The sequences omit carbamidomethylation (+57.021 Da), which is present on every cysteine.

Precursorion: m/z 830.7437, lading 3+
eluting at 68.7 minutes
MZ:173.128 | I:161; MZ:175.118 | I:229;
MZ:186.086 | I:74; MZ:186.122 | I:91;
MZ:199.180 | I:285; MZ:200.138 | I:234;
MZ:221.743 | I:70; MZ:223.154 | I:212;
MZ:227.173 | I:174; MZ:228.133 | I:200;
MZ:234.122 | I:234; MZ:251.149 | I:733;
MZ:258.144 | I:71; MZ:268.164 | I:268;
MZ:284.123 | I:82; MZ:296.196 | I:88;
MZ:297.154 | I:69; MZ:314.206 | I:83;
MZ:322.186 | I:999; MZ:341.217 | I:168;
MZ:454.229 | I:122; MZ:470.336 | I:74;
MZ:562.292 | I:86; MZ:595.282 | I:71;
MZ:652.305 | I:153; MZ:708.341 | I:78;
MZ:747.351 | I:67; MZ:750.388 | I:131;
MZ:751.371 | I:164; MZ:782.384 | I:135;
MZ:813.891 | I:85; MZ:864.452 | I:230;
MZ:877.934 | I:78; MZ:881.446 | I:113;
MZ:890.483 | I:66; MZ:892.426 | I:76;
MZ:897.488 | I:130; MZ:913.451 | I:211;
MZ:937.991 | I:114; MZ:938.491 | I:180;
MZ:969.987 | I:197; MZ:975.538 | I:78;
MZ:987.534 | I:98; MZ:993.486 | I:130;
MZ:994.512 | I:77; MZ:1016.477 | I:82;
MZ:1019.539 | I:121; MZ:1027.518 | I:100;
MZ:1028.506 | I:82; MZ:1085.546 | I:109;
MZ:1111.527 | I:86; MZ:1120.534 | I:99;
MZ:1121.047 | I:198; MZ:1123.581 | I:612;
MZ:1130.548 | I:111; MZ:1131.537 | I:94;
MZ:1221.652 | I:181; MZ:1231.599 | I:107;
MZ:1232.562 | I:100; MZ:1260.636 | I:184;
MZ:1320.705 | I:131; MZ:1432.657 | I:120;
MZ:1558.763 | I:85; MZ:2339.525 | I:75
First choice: LHAN(+0.98)GTLHSLDVTHELVGSADFR 0.70
Peaks accounted for: 175.118 -> y1 | 223.154 -> a2 | 251.149 -> b2 | 322.186 -> b3 | 595.282 -> b6 | 652.305 -> y6 | 751.371 -> y7 | 813.891 -> b15^2 | 864.452 -> y8 | 993.486 -> y9 | 1027.518 -> b20^2 | 1028.506 -> b10-NH3 | 1111.527 -> y21-H2O^2 | 1120.534 -> y21^2 | 1130.548 -> y10 | 1231.599 -> y11 | 1558.763 -> y14

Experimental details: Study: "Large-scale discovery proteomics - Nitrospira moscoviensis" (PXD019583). The sample comes from Nitrospira moscoviensis. Recorded for this sample: run type: fraction series; strain: M-1; genome: NZ_CP011801.1; material: cells; medium: NOB mineral salts medium with nitrite; setting: membrane bioreactor, steady state; extract: soluble protein fraction, high pH reversed-phase fractionated; fraction: high pH fraction 6. Proteins were subjected to digestion with trypsin. The experiment used Q Exactive as its mass spectrometer.